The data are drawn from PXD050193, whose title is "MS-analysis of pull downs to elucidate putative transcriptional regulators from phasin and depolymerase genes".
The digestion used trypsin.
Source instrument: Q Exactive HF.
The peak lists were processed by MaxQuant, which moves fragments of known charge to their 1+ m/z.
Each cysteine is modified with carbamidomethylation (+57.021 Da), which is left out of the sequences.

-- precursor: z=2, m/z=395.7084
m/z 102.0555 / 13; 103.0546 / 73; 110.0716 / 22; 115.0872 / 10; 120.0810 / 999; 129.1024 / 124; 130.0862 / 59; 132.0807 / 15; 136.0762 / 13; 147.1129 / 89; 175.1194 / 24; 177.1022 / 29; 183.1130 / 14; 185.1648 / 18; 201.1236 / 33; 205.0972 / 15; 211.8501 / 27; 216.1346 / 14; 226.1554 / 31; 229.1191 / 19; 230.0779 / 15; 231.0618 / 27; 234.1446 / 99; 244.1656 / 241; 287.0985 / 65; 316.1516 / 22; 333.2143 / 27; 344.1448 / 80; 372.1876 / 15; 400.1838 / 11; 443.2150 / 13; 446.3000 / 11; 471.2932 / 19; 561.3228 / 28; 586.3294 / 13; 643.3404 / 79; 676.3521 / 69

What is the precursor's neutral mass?
Neutral mass = 2 × (m/z − 1.00728) = 789.402 Da.

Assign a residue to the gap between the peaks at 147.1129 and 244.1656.
The gap equals 97.0527 and corresponds to proline (P), which has a residue mass of 97.0528.

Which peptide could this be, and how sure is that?
FGDNLPK - firm

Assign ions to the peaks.
120.0810 F immonium, 244.1656 y2+, 129.1024 y1-H2O+, 147.1129 y1+, 643.3404 y6+, 287.0985 int(GDN), 130.0862 y1-NH3+, 226.1554 y2-H2O+, 177.1022 a2+, 471.2932 y4+, 205.0972 b2+, 230.0779 int(DN), 400.1838 int(GDNL)

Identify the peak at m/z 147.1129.
The m/z 147.1129 peak is y1+, meaning the last residue (K), charge 1+.

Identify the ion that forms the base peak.
Assignment for m/z 120.0810: F immonium, i.e. the immonium ion of phenylalanine.

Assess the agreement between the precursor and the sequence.
A theoretical m/z of 395.7083 puts the error at +0.2 ppm.